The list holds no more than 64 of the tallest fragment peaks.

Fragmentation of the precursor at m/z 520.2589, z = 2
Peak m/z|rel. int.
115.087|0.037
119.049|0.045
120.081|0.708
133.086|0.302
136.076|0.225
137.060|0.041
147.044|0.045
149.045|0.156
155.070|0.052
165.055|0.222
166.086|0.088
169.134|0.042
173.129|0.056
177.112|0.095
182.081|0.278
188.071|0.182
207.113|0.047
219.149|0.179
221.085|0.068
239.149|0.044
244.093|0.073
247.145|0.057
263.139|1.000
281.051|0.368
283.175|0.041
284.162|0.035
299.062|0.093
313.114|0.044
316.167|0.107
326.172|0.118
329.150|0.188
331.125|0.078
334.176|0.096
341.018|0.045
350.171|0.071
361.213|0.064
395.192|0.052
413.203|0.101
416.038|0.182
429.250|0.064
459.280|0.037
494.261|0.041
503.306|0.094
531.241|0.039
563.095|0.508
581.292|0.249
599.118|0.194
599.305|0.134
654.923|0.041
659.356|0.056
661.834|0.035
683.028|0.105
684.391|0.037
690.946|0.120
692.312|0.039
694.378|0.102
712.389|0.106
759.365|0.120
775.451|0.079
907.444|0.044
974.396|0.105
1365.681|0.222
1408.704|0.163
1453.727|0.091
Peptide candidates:
- VFSIQDSPF	high
PTMs: none
Elemental formula: C49H70N10O15
Mass error: +1.0 ppm
Matched intensity: 31%
Source protein: Proline and serine-rich protein 3 (PROSER3, Q2NL68)
Residues: 7-15
Taxon: Homo sapiens
Residues whose order the peaks leave open: V1-F2, I4-D6
Fragment annotation: 120.081 [Imm-F], 166.086 [y1], 219.149 [a2], 247.145 [b2], 263.139 [y2], 313.114 [int. QDS-18], 316.167 [b3-18], 331.125 [int. QDS], 334.176 [b3], 350.171 [y3], 429.250 [b4-18], 759.365 [b7-18]

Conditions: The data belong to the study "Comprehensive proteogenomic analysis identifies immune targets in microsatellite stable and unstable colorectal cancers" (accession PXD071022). Organism: Homo sapiens. Was there a digestion step? No, the peptides were measured without protease treatment. Acquisition was done on Orbitrap Ascend.